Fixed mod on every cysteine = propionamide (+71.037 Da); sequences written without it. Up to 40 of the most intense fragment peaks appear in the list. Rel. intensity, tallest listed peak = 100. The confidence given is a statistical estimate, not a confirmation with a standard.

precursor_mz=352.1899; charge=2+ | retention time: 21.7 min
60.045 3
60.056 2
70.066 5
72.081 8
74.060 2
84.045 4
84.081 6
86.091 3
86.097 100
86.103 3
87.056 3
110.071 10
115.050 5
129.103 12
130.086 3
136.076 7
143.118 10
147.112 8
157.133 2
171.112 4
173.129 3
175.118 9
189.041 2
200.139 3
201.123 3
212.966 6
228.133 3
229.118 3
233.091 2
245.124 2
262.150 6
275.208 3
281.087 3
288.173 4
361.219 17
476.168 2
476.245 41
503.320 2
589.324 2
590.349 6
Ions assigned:
m/z 175.118: y1
m/z 262.150: y2
m/z 361.219: y3
m/z 476.245: y4
m/z 589.324: y5
m/z 115.050: b2
m/z 228.133: b3
m/z 245.124: y2-NH3
m/z 87.056: a2
m/z 200.139: a3
m/z 143.118: internal GI-CO
m/z 171.112: internal GI
m/z 201.123: internal ID-CO
m/z 229.118: internal ID
m/z 60.045: imm S
m/z 72.081: imm V
m/z 86.097: imm L/I
Candidate sequences: {"GGIDVSR": "98%"}
Chemical formula: C28H50N10O11
Mass error: -1.1 ppm
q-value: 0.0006
From protein: Platelet-activating factor acetylhydrolase 2, cytoplasmic (PAFAH2, P79106)
Location: 223-229
Protein's organism: Bos taurus
Observed mass: 702.365 Da
Order not fixed by the main ion series: none

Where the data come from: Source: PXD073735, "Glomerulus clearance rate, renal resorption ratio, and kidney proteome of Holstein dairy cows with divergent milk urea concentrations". The sample material stems from Bos taurus. Recorded for this sample: strain: German Holstein; material: kidney cortex and medulla; medium: total mixed ration, 15% crude protein. The proteins underwent trypsin digestion. Acquired on Q Exactive HF.